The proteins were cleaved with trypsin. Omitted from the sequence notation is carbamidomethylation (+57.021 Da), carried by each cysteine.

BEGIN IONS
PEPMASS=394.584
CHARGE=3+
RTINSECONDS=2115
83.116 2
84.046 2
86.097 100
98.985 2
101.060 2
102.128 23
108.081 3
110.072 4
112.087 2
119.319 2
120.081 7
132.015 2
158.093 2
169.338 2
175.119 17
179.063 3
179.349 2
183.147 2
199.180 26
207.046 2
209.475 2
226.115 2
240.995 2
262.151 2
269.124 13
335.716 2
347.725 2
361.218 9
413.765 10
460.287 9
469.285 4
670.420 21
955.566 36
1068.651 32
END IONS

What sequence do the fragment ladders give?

Taking the precursor at m/z 394.584 with its charge of 3+, we get a neutral mass of 1180.730 Da.

y series, C-terminal residue first, counted from water plus a proton (19.018):
y1 175.119: +156.101 = R
y2 262.151: +87.032 = S
y3 361.218: +99.067 = V
y4 460.287: +99.069 = V
y6 670.420: +210.133 = a gap consistent with L/I + P
y8 955.566: +285.146 = a gap consistent with E + R, or V + W
y9 1068.651: +113.085 = L/I
From: last y ion; to: whole peptide (MH+); difference: 113.09 = L/I

Combined: LL[285.146][210.133]VVSR. These steps give only the mass of each gap. L = Leu or Ile.

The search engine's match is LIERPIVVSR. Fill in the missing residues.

Gap 285.146 -> ER (285.144)
Gap 210.133 -> PI (210.137)
Total: 1180.729 Da calculated, 1180.730 Da from the precursor.

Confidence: secure, 99%
Fragment annotation:
  84.046 imm. E-H2O
  86.097 imm. L/I
  112.087 imm. R-NH3
  158.093 y1-NH3+
  175.119 y1+
  199.180 a2+
  262.151 y2+
  335.716 y6++
  361.218 y3+
  413.765 y7++
  460.287 y4+
  469.285 y8-H2O++
  670.420 y6+
  955.566 y8+
  1068.651 y9+